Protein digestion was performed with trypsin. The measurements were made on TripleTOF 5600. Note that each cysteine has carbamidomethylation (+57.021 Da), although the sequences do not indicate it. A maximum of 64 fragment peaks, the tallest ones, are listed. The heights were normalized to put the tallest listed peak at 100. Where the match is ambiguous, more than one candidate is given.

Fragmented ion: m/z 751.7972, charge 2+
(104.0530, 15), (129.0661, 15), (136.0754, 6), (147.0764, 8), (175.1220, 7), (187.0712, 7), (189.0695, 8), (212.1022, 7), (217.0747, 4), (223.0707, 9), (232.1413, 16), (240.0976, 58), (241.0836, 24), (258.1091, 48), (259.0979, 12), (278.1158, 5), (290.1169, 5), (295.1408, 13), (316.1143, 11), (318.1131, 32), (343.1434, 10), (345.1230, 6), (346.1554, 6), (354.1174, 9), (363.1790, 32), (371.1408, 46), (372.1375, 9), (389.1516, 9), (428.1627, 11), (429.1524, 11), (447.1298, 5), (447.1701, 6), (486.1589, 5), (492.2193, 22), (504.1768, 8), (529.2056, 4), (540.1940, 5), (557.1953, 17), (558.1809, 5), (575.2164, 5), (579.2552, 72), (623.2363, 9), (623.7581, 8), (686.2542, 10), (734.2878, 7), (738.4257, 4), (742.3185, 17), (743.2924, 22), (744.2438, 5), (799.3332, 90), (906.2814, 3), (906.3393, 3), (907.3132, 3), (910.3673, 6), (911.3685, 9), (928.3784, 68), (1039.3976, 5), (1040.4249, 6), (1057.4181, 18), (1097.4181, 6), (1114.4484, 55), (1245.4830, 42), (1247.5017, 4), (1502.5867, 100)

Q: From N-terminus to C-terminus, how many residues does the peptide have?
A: Number of residues: 13.

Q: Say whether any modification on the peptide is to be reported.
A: Negative.

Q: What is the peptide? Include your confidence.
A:
#1 EQMGEEGYSEMGR: high

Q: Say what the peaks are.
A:
ion	m/z
y1 +R	175.1220
y2 +G	232.1413
y3 +M	363.1790
y4 +E	492.2193
y5 +S	579.2552
y6 +Y	742.3185
y7 +G	799.3332
y8 +E	928.3784
y9 +E	1057.4181
y10 +G	1114.4484
y11 +M	1245.4830
y11^2	623.2363
b2 +EQ	258.1091
b3 +M	389.1516
b5 +GE	575.2164
y3-NH3	346.1554
y8-H2O	910.3673
y8-NH3	911.3685
y9-H2O	1039.3976
y10-NH3	1097.4181
b2-H2O	240.0976
b2-NH3	241.0836
b3-H2O	371.1408
b4-H2O	428.1627
b4-NH3	429.1524
b5-H2O	557.1953
b5-NH3	558.1809
b6-H2O	686.2542
b7-NH3	744.2438
b8-H2O	906.3393
b8-NH3	907.3132
p-NH3^2	743.2924
p	1502.5867
internal GE	187.0712
internal MG	189.0695
internal GEE	316.1143
internal MGE	318.1131
imm M	104.0530
imm Y	136.0754

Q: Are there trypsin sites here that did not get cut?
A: No missed cleavages.